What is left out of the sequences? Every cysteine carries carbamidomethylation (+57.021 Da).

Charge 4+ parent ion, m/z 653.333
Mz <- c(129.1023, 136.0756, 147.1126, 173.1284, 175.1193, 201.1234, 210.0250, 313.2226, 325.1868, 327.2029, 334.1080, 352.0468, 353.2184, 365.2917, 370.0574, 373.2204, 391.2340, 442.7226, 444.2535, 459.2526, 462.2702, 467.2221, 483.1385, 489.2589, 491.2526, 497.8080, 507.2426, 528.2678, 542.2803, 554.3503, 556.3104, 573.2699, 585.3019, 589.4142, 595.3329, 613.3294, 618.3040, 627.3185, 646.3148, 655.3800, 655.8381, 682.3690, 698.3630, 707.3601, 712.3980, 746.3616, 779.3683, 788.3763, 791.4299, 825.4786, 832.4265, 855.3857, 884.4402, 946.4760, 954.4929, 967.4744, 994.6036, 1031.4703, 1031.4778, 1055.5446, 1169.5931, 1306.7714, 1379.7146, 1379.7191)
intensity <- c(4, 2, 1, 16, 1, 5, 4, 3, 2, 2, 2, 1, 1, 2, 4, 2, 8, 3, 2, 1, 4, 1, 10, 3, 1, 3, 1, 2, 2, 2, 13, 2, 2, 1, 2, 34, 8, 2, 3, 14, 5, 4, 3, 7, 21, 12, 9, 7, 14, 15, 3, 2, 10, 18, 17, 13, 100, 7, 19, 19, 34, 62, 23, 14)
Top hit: TVPTKLEEGEM[Oxidation]PLNTYSNKAPFK
Reliability: 0.90
Share of listed intensity explained: 23% | Bonds covered: 9 of 22 | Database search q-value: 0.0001 | Precursor neutral mass: 2609.303 Da | Order taken from the database: T1-V2, P3-M11, P12-L13, S17-K19, P21-F22
Annotated peaks: 129.1023 -> y1-18; 136.0756 -> immonium Y; 147.1126 -> y1; 173.1284 -> a2; 201.1234 -> b2; 325.1868 -> internal PLN; 327.2029 -> internal PTK; 334.1080 -> internal GEM[Oxidation]; 391.2340 -> y3; 462.2702 -> y4; 585.3019 -> y10^2+; 791.4299 -> y7; 954.4929 -> y8; 1055.5446 -> y9; 1169.5931 -> y10; 1379.7191 -> y12
Likely interfering peptide: KALPGALVLAPTR (2+, m/z 653.91): 175.1193 -> y1; 313.2226 -> b3; 373.2204 -> y3; 444.2535 -> y4; 994.6036 -> y10

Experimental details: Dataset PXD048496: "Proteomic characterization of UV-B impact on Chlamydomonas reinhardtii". The sample under study is from Chlamydomonas reinhardtii. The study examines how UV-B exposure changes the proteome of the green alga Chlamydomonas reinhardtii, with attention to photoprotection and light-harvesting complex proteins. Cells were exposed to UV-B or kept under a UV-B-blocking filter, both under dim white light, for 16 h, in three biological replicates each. Conditions of this sample: material: cells, membrane-enriched pellet; treatment: control (UV-B blocked); time: 16 h; medium: High Salt Medium. Protease used: trypsin. Tandem mass spectra were obtained on Q Exactive HF.